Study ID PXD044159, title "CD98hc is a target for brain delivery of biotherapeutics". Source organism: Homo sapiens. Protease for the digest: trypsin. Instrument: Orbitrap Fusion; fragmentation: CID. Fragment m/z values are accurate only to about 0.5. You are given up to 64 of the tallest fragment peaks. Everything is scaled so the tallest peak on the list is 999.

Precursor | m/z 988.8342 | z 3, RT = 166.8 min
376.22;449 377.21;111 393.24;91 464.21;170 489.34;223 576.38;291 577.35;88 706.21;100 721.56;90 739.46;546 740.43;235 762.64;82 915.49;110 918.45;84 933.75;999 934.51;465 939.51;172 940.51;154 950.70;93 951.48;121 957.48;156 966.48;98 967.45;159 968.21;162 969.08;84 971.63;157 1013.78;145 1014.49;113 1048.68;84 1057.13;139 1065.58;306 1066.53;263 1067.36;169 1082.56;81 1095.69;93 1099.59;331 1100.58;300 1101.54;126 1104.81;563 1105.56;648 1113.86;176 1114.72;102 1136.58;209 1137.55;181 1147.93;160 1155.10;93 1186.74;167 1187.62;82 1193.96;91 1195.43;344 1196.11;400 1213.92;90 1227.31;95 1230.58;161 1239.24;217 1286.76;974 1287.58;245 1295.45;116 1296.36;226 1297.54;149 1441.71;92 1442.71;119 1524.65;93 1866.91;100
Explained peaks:
376.22 → y1
377.21 → y1 M+1
393.24 → b1
464.21 → b2
489.34 → y2
576.38 → y3
577.35 → y3 M+1
706.21 → b12^2
721.56 → y10^2
739.46 → y4
740.43 → y4 M+1
762.64 → b13^2
933.75 → b16^2
939.51 → y6
950.70 → y15^2
966.48 → b7
1013.78 → b17^2
1057.13 → b18^2
1065.58 → b8
1066.53 → b8 M+1
1082.56 → y7-NH3
1099.59 → y7
1104.81 → b19-H2O^2
1113.86 → b19^2
1136.58 → b9
1137.55 → b9 M+1
1195.43 → b20^2
1286.76 → y22^2
1295.45 → b22^2
1441.71 → y10
Putative IDs:
1. (+229.16)-YAPSGNFVAC(+57.02)GGLDNIC(+57.02)SIYSLK(+229.16) [99%]
PTMs: a TMT 6/10/11-plex tag on the N-terminus, carbamidomethylation on C10, carbamidomethylation on C17 and a TMT 6/10/11-plex tag on K23 | Protein match: Guanine nucleotide-binding protein G(I)/G(S)/G(T) subunit beta-2 (GNB2, P62879) | Order not shown by the fragments: P3-F7, C10-G12, D14-I16